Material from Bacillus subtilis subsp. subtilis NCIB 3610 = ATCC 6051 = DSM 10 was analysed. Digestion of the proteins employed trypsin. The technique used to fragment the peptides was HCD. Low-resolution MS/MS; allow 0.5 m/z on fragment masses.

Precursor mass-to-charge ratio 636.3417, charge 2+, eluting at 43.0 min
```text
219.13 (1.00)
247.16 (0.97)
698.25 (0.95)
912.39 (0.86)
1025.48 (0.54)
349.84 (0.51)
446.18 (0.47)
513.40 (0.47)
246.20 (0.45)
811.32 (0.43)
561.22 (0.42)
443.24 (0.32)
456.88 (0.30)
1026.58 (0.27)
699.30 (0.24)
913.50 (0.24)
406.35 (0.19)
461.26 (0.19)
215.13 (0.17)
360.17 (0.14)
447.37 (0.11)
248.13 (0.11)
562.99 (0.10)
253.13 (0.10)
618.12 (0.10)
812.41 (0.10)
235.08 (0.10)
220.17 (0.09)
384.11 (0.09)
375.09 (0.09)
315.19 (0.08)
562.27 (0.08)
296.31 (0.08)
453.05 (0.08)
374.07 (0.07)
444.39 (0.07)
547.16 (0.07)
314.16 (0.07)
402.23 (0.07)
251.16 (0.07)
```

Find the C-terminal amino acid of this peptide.
R, that is, arginine.

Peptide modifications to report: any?
Negative.

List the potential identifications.
FVITIHDAEAR - 99%

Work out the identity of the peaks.
219.13 -> a2; 246.20 -> y2; 247.16 -> b2; 349.84 -> y6^2; 360.17 -> b3; 375.09 -> y3; 406.35 -> y7^2; 443.24 -> b4-H2O; 444.39 -> b4-H2O 13C; 446.18 -> y4; 447.37 -> y4 13C; 456.88 -> y8^2; 461.26 -> b4; 513.40 -> y9^2; 561.22 -> y5; 562.27 -> y5 13C; 562.99 -> y10^2; 698.25 -> y6; 699.30 -> y6 13C; 811.32 -> y7; 812.41 -> y7 13C; 912.39 -> y8; 913.50 -> y8 13C; 1025.48 -> y9; 1026.58 -> y9 13C

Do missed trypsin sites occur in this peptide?
No missed cleavages.

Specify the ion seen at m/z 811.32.
Identity of m/z 811.32: y7 - the last 7 residues (IHDAEAR), charge 1+.

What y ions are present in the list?
y2, y3, y4, y5, y6, y7, y8, y9 and y10.